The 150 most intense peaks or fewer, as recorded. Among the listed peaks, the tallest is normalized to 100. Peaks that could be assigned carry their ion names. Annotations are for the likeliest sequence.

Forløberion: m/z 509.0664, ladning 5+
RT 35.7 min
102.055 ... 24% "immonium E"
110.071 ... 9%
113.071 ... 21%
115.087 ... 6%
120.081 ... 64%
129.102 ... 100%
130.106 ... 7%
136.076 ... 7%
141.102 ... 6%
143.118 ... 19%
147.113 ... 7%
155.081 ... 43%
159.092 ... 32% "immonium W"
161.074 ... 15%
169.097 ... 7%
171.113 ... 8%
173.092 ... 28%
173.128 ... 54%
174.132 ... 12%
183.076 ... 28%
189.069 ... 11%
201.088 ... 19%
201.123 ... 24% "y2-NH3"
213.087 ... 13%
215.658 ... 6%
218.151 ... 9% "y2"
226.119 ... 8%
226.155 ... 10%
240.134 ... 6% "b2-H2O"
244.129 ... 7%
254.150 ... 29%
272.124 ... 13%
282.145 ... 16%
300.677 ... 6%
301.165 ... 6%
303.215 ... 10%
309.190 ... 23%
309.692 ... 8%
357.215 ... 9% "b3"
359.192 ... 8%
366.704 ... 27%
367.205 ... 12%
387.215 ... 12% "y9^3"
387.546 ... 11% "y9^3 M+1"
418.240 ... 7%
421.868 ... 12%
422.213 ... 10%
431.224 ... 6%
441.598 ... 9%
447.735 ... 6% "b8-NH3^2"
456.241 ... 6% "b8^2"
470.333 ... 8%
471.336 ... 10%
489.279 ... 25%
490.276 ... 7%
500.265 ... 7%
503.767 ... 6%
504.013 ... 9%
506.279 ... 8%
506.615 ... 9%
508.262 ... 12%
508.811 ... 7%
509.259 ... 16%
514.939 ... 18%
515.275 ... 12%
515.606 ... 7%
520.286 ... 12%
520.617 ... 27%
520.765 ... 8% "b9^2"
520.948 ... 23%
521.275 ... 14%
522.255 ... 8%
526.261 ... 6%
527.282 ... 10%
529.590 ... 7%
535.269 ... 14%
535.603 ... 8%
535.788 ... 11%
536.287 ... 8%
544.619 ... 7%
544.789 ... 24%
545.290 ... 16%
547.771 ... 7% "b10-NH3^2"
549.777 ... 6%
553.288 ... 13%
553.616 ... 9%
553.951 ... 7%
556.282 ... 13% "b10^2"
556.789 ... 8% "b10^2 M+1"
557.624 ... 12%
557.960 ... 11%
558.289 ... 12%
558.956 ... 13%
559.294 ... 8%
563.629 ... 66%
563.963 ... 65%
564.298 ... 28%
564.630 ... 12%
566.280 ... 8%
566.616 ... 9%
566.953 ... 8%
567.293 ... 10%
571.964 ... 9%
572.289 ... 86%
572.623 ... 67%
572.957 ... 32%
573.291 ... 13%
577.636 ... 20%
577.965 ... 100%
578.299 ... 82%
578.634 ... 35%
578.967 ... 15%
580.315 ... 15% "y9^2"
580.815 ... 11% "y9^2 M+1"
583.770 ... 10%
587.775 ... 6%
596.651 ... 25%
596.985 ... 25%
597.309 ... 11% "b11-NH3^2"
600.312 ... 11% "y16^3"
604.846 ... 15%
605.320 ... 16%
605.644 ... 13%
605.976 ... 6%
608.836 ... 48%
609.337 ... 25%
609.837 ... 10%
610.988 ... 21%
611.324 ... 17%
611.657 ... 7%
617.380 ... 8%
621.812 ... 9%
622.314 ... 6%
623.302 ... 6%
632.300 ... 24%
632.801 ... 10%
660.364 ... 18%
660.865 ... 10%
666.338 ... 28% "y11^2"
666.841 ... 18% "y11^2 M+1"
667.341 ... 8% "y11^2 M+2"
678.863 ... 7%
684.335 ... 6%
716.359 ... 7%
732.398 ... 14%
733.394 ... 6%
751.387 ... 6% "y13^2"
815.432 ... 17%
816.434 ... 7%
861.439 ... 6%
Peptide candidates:
1) KEVKEEPAEAVGDWRKNIEDKA - 0.90
PTMs: none
Calculated monoisotopic mass: 2540.2871 Da
Error: +3.4 ppm
Explained intensity: 11%
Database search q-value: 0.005
Observed mass: 2540.296 Da
Stretches of unproven order: K1-V3, K4-E6, P7-A8, G12-D13, W14-D20, K21-A22

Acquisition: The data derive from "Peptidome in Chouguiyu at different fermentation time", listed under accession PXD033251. The material is from Siniperca chuatsi. Sample conditions: material: fermented fish (Chouguiyu); treatment: spontaneous fermentation; time: 8 days fermentation; extract: peptide extract (0.01 M HCl, ethanol deproteinised). Digestion enzyme: none used. Precursors were fragmented using HCD; instrument: Q Exactive HF.